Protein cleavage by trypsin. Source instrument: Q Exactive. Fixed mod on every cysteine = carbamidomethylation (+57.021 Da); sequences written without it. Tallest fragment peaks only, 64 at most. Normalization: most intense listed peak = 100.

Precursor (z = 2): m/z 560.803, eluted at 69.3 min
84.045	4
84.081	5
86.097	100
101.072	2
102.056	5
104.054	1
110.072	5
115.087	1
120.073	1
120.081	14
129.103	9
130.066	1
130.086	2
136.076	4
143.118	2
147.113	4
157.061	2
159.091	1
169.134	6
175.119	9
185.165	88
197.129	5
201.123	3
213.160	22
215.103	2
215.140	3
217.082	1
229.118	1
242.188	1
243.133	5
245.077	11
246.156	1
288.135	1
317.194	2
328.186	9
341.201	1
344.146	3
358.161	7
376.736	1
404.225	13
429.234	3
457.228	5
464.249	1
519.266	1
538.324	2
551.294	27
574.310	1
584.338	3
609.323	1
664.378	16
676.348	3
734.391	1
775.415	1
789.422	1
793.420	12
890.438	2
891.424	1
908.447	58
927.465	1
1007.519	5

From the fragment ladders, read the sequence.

A precursor at m/z 560.803 with charge 2+ means a neutral mass of 1119.591 Da.

y ladder, starting at 19.018 for water plus a proton, read from the C-terminus:
y1 175.119: +156.101 = R
y2 246.156: +71.037 = A
y3 317.194: +71.038 = A
y4 404.225: +87.031 = S
y5 551.294: +147.069 = F
y6 664.378: +113.084 = L/I
y7 793.420: +129.042 = E
y8 908.447: +115.027 = D
y9 1007.519: +99.072 = V
End of the y ladder to MH+: 113.08 = L/I

Start at 1.007 (a proton) and follow the b series from the N-terminus:
b2 213.160: +212.153 = a mass that would fit L/I + V
b3 328.186: +115.026 = D
b4 457.228: +129.042 = E

LVDELFSAAR is the matched peptide, and its calculated mass is 1119.592 Da. Telling L from I takes more than these masses.

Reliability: 99%
Annotation:
| m/z | ion |
|---|---|
| 175.119 | y1 |
| 246.156 | y2 |
| 317.194 | y3 |
| 404.225 | y4 |
| 551.294 | y5 |
| 664.378 | y6 |
| 793.420 | y7 |
| 908.447 | y8 |
| 1007.519 | y9 |
| 213.160 | b2 |
| 328.186 | b3 |
| 457.228 | b4 |
| 775.415 | y7-H2O |
| 890.438 | y8-H2O |
| 891.424 | y8-NH3 |
| 185.165 | a2 |
| 429.234 | a4 |
| 215.103 | int(VD) |
| 215.140 | int(EL-CO) |
| 217.082 | int(DE-CO) |
| 243.133 | int(EL) |
| 245.077 | int(DE) |
| 344.146 | int(VDE) |
| 358.161 | int(DEL) |
| 84.045 | E-H2O immonium |
| 86.097 | L/I immonium |
| 102.056 | E immonium |
| 120.081 | F immonium |